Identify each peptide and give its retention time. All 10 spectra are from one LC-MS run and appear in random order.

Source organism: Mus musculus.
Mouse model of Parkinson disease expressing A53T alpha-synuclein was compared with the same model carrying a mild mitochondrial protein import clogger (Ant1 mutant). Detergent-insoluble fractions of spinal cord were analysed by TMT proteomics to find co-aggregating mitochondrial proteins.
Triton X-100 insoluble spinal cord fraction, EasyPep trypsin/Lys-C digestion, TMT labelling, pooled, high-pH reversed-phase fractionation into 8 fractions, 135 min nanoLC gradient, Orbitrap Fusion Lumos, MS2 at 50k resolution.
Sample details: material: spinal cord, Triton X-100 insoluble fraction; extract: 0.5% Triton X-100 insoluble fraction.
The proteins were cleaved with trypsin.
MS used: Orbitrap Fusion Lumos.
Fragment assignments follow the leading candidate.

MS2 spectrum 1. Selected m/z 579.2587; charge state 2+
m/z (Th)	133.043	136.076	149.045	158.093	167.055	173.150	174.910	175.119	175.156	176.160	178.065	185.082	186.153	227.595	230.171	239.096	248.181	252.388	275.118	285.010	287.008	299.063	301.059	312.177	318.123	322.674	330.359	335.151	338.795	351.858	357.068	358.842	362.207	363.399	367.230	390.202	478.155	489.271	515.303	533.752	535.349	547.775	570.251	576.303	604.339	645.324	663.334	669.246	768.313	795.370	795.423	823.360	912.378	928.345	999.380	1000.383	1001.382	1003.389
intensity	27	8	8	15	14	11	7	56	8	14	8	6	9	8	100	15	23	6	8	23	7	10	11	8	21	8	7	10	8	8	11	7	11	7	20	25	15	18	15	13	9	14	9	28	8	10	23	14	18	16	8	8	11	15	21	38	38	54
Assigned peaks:
y1	175.119
y2	335.151
y5	669.246
y6	768.313
b1	390.202
b2	489.271
b3	576.303
b4	663.334
b5	823.360
y1-NH3	158.093
y2-NH3	318.123
y3-NH3	478.155
b4-H2O	645.324
a1	362.207
a5	795.370
prec-H2O 2+	570.251
Imm-C(cam)	133.043
intact tag	230.171
Putative peptide: [+229.1629]-C[+57.0215]VSSC[+57.0215]C[+57.0215]R 0.99
Retention time: 14.9 min

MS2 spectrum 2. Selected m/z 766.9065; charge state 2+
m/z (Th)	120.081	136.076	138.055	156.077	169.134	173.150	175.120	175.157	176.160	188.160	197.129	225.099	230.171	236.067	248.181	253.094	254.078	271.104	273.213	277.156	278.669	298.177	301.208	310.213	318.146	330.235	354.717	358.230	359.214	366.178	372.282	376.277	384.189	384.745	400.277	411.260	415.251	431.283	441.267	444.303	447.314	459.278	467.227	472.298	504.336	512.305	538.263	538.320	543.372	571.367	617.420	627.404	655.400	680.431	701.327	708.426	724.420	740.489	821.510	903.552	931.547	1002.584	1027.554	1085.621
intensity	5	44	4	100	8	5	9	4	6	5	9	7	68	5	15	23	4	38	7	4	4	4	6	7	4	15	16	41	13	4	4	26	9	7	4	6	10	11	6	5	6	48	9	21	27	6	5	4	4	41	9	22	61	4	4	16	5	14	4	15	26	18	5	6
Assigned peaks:
y1	156.077
y2	271.104
y3	384.189
b1	358.230
b2	459.278
b4	655.400
b6	931.547
b7	1002.584
y2-H2O	253.094
y3-H2O	366.178
y4-CH4SO	467.227
y5-CH4SO	538.263
y6-CH4SO	701.327
b2-H2O	441.267
b3-H2O	538.320
b8-CH4SO	1085.621
a1	330.235
a2	431.283
a4	627.404
a6	903.552
int PV-CO	169.134
int PV	197.129
int LY	277.156
int TPV	298.177
int PVL	310.213
int TPVL	411.260
Imm-Y	136.076
intact tag	230.171
Putative peptide: [+229.1629]-QTPVLYAM[+15.9949]LDH 0.99
Retention time: 85.8 min

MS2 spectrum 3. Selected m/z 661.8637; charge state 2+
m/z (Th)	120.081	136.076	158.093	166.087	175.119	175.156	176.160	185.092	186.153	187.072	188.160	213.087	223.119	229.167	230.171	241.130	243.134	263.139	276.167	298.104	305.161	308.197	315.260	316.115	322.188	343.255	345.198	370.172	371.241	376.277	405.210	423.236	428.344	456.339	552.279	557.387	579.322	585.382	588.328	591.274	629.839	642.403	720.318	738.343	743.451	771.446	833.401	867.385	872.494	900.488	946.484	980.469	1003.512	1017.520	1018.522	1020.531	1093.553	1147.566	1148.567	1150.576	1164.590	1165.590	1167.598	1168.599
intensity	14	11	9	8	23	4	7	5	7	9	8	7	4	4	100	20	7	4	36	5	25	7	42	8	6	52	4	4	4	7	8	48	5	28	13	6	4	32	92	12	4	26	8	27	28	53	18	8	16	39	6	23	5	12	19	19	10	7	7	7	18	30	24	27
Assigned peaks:
y1	166.087
y2	322.188
y3	423.236
y4	552.279
y6	738.343
y7	867.385
y8	980.469
b1	343.255
b2	456.339
b3	585.382
b4	642.403
b5	771.446
b6	900.488
b8 2+	579.322
y2-NH3	305.161
a1	315.260
a2	428.344
a3	557.387
a5	743.451
a6	872.494
int EG	187.072
int LE	243.134
int EGE-H2O	298.104
int EGE	316.115
Imm-F	120.081
intact tag	230.171
Putative peptide: [+229.1629]-LLEGEETRF 0.99
Retention time: 90.3 min

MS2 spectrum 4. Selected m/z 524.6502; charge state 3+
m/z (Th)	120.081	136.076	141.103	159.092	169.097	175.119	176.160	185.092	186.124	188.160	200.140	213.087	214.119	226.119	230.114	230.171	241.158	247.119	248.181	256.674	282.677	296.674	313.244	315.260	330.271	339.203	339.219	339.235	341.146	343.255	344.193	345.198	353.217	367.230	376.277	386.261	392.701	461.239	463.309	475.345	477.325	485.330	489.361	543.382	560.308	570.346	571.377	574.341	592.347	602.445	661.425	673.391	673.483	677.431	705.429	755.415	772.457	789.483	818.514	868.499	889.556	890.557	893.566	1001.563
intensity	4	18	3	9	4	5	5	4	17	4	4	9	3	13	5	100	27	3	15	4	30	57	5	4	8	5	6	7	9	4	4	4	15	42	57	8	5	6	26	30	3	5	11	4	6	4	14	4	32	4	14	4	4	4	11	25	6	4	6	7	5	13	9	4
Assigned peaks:
y1	376.277
y2	475.345
y3	661.425
y4	789.483
y6	1001.563
b2	214.119
b3	571.377
y4-NH3	772.457
a2	186.124
a3	543.382
int PDQ	341.146
int K[+229.1629]PD	570.346
Imm-W	159.092
intact tag	230.171
Putative peptide: NVK[+229.1629]PDQWVK[+229.1629] 0.99
Retention time: 67.4 min

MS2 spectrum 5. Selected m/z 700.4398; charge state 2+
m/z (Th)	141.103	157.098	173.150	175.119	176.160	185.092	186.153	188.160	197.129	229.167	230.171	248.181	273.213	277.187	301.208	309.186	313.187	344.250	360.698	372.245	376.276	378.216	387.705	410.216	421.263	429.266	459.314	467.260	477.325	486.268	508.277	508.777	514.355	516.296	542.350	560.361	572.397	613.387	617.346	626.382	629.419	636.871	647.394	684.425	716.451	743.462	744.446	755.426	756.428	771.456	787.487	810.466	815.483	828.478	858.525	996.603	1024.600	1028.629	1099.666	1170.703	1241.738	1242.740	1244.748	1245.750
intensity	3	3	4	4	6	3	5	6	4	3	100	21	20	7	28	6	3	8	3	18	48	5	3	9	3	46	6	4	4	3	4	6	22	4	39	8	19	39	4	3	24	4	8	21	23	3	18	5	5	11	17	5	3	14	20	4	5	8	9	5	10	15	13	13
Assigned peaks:
y1	376.276
y3	572.397
y4	629.419
y5	716.451
y6	787.487
y7	858.525
y9	1028.629
y10	1099.666
b1	301.208
b2	372.245
b3	429.266
b4	542.350
b5	613.387
b6	684.425
b7	771.456
b8	828.478
b10	1024.600
b8-H2O	810.466
a1	273.213
a2	344.250
a4	514.355
a7	743.462
a10	996.603
int PV	197.129
int AGIA	313.187
intact tag	230.171
Putative peptide: [+229.1629]-AAGIAASGPVK[+229.1629] 0.99
Retention time: 68.1 min

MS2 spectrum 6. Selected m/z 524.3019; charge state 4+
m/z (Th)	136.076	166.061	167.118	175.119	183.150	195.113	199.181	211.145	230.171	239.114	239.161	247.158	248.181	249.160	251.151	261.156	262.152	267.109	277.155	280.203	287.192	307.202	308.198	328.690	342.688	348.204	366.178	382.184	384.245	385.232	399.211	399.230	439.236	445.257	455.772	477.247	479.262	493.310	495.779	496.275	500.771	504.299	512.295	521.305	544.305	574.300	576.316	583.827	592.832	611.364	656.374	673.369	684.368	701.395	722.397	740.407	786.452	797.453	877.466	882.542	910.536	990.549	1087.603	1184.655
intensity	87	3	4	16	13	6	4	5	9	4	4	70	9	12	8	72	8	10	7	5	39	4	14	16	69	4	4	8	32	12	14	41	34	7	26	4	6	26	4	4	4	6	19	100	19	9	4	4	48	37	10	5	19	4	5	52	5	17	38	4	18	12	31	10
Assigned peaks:
y1	175.119
y2	262.152
y3	399.211
y4	512.295
y5	611.364
y6	740.407
y7	877.466
y7 2+	439.236
y8	990.549
y8 2+	495.779
y9	1087.603
y9 2+	544.305
y10	1184.655
y10 2+	592.832
b1	287.192
b2	384.245
b3	521.305
b3 2+	261.156
b4	684.368
b4 2+	342.688
b5	797.453
b5 2+	399.230
b6	910.536
b6 2+	455.772
b7 2+	504.299
y3-NH3	382.184
y6-H2O	722.397
y10-H2O 2+	583.827
a3	493.310
a4	656.374
a6	882.542
int PP-CO	167.118
int LP-CO	183.150
int PP	195.113
int LP	211.145
int HE-CO	239.114
int YL-CO	249.160
int IH	251.151
int HE	267.109
int YL	277.155
int LPP	308.198
int PIH	348.204
int HEV	366.178
int PPIH	445.257
int PIHE	477.247
int IHEV	479.262
int PPIHE	574.300
int PIHEV	576.316
int PPIHEV	673.369
Imm-Y	136.076
intact tag	230.171
Putative peptide: [+229.1629]-GPHYLLPPIHEVIHSR 0.99
Retention time: 72.3 min

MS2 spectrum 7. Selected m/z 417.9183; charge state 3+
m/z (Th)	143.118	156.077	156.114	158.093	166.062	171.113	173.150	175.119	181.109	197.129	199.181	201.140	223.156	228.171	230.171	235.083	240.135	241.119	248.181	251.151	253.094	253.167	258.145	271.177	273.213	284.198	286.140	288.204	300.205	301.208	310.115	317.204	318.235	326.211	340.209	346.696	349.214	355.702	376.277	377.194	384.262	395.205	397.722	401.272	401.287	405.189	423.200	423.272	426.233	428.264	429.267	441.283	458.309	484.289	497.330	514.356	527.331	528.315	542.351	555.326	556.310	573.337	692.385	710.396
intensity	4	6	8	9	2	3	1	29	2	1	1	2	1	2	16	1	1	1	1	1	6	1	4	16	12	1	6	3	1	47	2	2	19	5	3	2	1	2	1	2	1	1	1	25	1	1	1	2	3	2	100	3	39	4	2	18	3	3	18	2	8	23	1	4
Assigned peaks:
y1	175.119
y2	288.204
y3	401.287
y4	458.309
y5	573.337
y6	710.396
y6 2+	355.702
b1	301.208
b2	429.267
b3	542.351
b4 2+	340.209
b5 2+	397.722
b6 2+	426.233
y1-NH3	158.093
y2-NH3	271.177
y3-NH3	384.262
y4-NH3	441.283
y5-NH3	556.310
a1	273.213
a2	401.272
a3	514.356
int GI-CO	143.118
int GI	171.113
int IH-CO	223.156
int IH	251.151
int HN[+0.9840]	253.094
int GIL	284.198
int N[+0.9840]GI	286.140
int HN[+0.9840]G	310.115
int IHN[+0.9840]G	423.200
intact tag	230.171
Putative peptide: [+229.1629]-AQIHN[+0.9840]GILR 0.99
Retention time: 54.2 min

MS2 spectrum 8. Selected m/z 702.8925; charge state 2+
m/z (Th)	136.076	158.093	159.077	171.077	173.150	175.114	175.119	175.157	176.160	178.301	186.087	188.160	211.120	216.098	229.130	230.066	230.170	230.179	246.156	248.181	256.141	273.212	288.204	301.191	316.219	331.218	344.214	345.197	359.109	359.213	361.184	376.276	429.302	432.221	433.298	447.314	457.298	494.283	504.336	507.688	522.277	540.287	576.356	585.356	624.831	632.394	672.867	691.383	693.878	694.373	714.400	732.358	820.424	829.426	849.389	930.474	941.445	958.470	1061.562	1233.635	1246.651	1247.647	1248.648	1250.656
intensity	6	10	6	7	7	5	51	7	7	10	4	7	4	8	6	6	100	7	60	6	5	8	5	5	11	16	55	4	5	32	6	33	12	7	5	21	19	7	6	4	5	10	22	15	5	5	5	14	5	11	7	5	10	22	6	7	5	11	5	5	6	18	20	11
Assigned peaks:
y1	376.276
y2	447.314
y3	576.356
y4	691.383
y5	820.424
y7	1061.562
b1	344.214
b2	457.298
b3	585.356
b4	714.400
b5	829.426
b6	958.470
y6-H2O	930.474
b6-NH3	941.445
a1	316.219
a2	429.302
prec-NH3 2+	694.373
intact tag	230.170
Putative peptide: [+229.1629]-NIQEDEAK[+229.1629] 0.99
Retention time: 45.9 min

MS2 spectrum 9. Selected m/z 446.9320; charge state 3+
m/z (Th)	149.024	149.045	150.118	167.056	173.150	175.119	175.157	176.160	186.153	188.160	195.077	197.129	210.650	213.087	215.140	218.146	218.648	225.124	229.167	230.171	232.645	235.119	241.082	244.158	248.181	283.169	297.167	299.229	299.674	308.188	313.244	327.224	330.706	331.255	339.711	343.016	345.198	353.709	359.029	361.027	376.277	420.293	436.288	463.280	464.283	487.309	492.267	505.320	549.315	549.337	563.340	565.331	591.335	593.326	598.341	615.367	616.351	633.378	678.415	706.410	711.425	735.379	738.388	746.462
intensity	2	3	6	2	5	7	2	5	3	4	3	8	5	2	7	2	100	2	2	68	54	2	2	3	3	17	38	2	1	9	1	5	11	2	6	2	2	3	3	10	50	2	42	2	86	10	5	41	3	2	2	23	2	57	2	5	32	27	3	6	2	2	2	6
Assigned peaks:
y1	376.277
y2	505.320
y3	633.378
y4	746.462
b1	327.224
b2	464.283
b2 2+	232.645
b3	593.326
b3 2+	297.167
b4	706.410
b4 2+	353.709
y2-H2O	487.309
y2-H2O 2+	244.158
y3-H2O	615.367
y3-NH3	616.351
y3-H2O 2+	308.188
a1	299.229
a2	436.288
a3	565.331
a4	678.415
intact tag	230.171
Putative peptide: [+229.1629]-PHEIQEK[+229.1629] 0.99
Retention time: 33.1 min

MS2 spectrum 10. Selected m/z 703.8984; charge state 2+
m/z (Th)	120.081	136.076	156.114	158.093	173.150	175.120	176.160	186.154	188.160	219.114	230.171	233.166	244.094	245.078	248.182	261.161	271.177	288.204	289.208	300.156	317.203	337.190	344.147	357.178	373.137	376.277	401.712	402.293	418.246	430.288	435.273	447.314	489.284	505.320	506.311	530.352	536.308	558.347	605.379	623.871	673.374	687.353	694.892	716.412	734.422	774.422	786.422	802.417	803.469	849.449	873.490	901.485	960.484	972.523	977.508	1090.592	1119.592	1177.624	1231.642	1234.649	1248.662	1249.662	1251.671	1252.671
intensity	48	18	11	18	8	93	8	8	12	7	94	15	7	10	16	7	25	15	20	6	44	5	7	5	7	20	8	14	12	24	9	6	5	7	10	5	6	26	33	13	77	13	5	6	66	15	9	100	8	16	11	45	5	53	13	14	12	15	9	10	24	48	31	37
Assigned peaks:
y1	175.120
y2	288.204
y3	435.273
y4	506.311
y5	605.379
y6	734.422
y7	849.449
y8	977.508
y9	1090.592
b1	317.203
b2	430.288
b3	558.347
b4	673.374
b5	802.417
b6	901.485
b7	972.523
b8	1119.592
y1-NH3	158.093
y2-NH3	271.177
y3-NH3	418.246
y4-NH3	489.284
y6-H2O	716.412
y8-NH3	960.484
a1	289.208
a2	402.293
a3	530.352
a5	774.422
a6	873.490
prec-H2O 2+	694.892
int AF	219.114
int FL-CO	233.166
int QD	244.094
int DE	245.078
int FL	261.161
int EVA	300.156
int DEV	344.147
int LQD	357.178
int QDE	373.137
Imm-F	120.081
intact tag	230.171
Putative peptide: [+229.1629]-SLQDEVAFLR 0.99
Retention time: 96.2 min